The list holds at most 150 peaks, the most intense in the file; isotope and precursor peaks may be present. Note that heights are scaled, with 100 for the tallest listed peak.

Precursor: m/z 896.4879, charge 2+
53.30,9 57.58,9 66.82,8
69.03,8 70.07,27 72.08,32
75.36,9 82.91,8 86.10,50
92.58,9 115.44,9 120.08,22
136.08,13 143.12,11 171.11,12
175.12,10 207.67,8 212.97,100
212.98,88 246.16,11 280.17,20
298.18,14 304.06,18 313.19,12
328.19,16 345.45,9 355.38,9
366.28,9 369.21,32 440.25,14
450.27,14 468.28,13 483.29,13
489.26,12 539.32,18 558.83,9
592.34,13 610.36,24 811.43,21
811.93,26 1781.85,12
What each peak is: 175.12 -> y1 | 246.16 -> y2 | 489.26 -> y4 | 811.43 -> y16²⁺ | 171.11 -> b2 | 468.28 -> b5 | 539.32 -> b6 | 610.36 -> b7 | 450.27 -> b5-H2O | 592.34 -> b7-H2O | 143.12 -> a2 | 280.17 -> internal PSL-H2O | 298.18 -> internal PSL | 313.19 -> internal LAAG | 369.21 -> internal PSLA | 440.25 -> internal PSLAA | 70.07 -> immonium P | 72.08 -> immonium V | 86.10 -> immonium L/I | 120.08 -> immonium F | 811.93 -> y16²⁺+i
Potential peptides: {"AVPSLAAGLPHFAAGWAR": "highly likely, 90%"}
PTMs: none
Monoisotopic mass: 1790.9580 Da
Precursor error: +1.8 ppm
Cleavages seen: 7 of 17
Organism: Cryptococcus neoformans
Observed mass: 1790.961 Da
Residues the ladder does not order: A1-V2, P3-L5, G8-A14, G15-W16

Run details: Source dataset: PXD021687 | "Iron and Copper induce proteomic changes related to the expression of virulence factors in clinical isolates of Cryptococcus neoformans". Species sampled: Cryptococcus neoformans VNI. Experimental condition: strain: clinical isolate 2807 (VNI); material: cytoplasmic protein extract of yeast cells; medium: minimal medium. The protein sample was treated with trypsin for digestion. Which instrument? Q Exactive HF.